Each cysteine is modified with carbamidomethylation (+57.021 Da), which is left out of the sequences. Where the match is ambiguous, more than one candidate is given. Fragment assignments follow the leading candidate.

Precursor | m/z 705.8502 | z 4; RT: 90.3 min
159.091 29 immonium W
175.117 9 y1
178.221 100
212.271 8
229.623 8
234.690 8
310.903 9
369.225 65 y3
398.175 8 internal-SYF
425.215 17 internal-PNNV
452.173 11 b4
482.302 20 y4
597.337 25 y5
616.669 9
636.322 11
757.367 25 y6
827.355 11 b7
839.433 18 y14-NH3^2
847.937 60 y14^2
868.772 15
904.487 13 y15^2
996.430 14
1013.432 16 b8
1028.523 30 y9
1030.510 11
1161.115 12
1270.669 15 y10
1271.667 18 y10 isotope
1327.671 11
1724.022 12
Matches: {"NSSYFVEWIPNNVK(gg)TAVCDIPPR": "very strong"}
Calculated mass: 2819.3701 Da
Matched intensity: 63%
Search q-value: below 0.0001
Measured neutral mass: 2819.372 Da
Order not shown by the fragments: N1-Y4, F5-E7, P10-V13, T15-V17

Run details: organism=Homo sapiens. Sample details: strain: HEK293T; material: cells; genotype: mysterin ATPase mutant (K2426A/K2775A) overexpression; extract: K-ε-GG ubiquitin remnant peptide enrichment. Cleaved with trypsin. Which instrument and fragmentation? Orbitrap Fusion Lumos and HCD.